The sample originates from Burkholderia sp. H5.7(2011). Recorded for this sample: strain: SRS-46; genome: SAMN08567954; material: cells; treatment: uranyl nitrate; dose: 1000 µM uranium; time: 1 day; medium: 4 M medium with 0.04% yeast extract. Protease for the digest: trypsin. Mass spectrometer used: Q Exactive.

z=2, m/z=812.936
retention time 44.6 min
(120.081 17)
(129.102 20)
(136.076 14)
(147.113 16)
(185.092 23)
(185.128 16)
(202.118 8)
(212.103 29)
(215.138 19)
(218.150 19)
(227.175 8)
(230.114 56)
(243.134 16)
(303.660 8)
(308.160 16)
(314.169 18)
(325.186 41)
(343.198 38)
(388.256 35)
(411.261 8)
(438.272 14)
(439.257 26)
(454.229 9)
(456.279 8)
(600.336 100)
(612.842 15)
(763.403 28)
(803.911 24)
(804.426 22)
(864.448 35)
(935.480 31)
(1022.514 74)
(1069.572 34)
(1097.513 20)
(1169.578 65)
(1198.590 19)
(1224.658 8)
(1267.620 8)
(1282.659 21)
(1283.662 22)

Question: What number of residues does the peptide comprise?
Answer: Residues: 15.

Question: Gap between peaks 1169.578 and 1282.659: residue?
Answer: Peak-to-peak difference 113.081; matches leucine or isoleucine (L/I), residue mass 113.084.

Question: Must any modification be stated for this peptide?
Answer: No reportable modification.

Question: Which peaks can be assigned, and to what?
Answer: imm. F (120.081); y1-H2O (129.102); imm. Y (136.076); y1 (147.113); internal IA (185.128); a2 (202.118); b2-H2O (212.103); internal TL (215.138); y2 (218.150); internal LL (227.175); b2 (230.114); b3-H2O (325.186); b3 (343.198); y4 (388.256); b4-H2O (438.272); b4-NH3 (439.257); internal PDGIA (454.229); b4 (456.279); y6 (600.336); y7 (763.403); p-NH3²⁺ (804.426); y8 (864.448); y9 (935.480); y10 (1022.514); y11 (1169.578); y12 (1282.659); y12 M+1 (1283.662)

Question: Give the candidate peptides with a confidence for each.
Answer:
1. QTLLFSATYPDGIAK [99%]

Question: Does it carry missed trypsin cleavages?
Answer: No, none.

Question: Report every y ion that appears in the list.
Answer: y1, y2, y4, y6, y7, y8, y9, y10, y11 and y12.